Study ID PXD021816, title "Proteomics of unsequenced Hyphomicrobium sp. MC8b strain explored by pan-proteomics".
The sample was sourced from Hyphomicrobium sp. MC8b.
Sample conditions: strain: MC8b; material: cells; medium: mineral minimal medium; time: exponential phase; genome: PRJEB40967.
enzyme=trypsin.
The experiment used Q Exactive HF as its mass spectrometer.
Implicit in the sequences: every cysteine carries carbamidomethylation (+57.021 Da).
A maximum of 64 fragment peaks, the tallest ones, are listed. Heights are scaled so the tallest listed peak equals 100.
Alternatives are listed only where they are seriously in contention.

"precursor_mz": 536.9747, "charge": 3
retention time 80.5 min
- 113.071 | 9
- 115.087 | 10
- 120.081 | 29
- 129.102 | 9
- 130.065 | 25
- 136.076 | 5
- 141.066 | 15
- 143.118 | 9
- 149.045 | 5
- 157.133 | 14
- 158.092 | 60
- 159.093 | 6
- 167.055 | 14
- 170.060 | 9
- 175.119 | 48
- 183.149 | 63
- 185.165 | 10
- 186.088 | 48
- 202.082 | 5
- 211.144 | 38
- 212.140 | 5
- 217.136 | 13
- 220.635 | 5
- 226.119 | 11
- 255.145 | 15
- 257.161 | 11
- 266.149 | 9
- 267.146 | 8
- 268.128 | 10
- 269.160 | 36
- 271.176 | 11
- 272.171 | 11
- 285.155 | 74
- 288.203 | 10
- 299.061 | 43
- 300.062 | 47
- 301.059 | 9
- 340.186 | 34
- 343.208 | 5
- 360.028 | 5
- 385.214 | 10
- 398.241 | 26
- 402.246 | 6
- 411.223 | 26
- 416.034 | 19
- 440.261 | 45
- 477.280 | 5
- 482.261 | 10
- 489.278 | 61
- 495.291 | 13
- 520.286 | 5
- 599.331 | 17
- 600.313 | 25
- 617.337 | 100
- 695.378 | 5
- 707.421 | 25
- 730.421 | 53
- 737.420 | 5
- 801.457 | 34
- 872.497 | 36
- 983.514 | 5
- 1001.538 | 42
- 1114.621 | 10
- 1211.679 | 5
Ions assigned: y1 175.119, y2 288.203, y3 402.246, y4 489.278, y5 617.337, y6 730.421, y7 801.457, y8 872.497, y9 1001.538, y10 1114.621, y11 1211.679, b2 186.088, b3 285.155, b4 398.241, b5 495.291, b7 737.420, y2-NH3 271.176, y5-H2O 599.331, y5-NH3 600.313, b3-H2O 267.146, b3-NH3 268.128, b5-H2O 477.280, a2 158.092, a3 257.161, int. LP-CO 183.149, int. SN 202.082, int. LP 211.144, int. PIE 340.186, int. PIEA 411.223, int. PIEAA 482.261
Proposed peptides:
1) NAVLPIEAAIQSNLR	confident, 99%
Elemental formula: C70H121N21O22
Mass error: +1.7 ppm
Explained intensity: 64%
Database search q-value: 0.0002
Precursor neutral mass: 1607.902 Da
Order not fixed by the main ion series: N1-A2